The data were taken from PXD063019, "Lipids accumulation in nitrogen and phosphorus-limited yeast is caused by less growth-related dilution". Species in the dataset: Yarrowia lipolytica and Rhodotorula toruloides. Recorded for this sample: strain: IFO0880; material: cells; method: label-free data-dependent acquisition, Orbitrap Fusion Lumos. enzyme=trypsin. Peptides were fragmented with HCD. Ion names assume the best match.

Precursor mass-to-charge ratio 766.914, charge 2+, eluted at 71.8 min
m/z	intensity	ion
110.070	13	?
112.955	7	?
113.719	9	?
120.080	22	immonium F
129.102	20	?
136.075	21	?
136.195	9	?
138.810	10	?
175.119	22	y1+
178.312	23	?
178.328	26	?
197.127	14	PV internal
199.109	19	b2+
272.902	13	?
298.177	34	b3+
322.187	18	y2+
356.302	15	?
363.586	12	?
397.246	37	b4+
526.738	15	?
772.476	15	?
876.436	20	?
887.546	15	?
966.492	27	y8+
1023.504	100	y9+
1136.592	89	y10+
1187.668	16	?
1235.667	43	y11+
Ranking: {"TPVVLGNAFNPTFR": "99%"}
PTMs: none; Formula: C71H109N19O19; Monoisotopic mass: 1531.8147 Da; Intensity explained: 62%; Backbone bonds with an ion: 7 of 13; Precursor neutral mass: 1531.813 Da